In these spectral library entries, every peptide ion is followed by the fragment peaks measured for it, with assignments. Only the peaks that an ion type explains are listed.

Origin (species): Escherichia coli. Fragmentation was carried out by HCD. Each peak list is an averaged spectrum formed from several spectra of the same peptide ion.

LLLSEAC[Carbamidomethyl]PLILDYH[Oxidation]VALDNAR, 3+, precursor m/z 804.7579
(175.119, 5527) y1
(199.181, 10000) a2
(360.199, 4793) y3
(475.227, 3074) y4
(588.312, 3171) y5
(659.352, 4154) y6
(758.414, 3856) y7
(769.386, 2845) b7-H2O
(813.433, 2661) y14²⁺
(894.436, 2994) y8-NH3
(911.471, 2241) y8
(1074.531, 3596) y9
(1189.560, 6646) y10
(1302.646, 7975) y11
(1625.862, 3270) y14
Estimated confidence: 99%

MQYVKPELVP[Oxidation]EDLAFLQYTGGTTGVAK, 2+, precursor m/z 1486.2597
(136.076, 2462) imm(Y)
(147.113, 2406) y1
(199.108, 1236) int PE-CO
(201.124, 985) y2-NH3
(218.150, 3994) y2
(227.103, 4258) int PE
(228.134, 948) int GVA
(233.165, 1317) int FL-CO
(242.150, 1933) int LQ
(260.106, 5191) b2
(261.159, 1285) int FL
(340.188, 2521) int PEL
(374.239, 2385) y4
(423.170, 3969) b3
(468.284, 1240) int KPEL
(475.288, 1980) y5
(494.240, 1044) a4
(522.237, 2487) b4
(633.354, 2798) y7
(650.334, 850) b5
(690.379, 6766) y8
(791.427, 7753) y9
(954.489, 8912) y10
(989.512, 1320) b8
(1064.531, 1003) y11-H2O
(1065.530, 3940) y11-NH3
(1066.519, 1758) y11-NH3 iso1
(1082.548, 5646) y11
(1088.581, 10000) b9
(1195.635, 4472) y12
(1342.698, 2828) y13
(1413.728, 1028) y14
Estimated confidence: 99%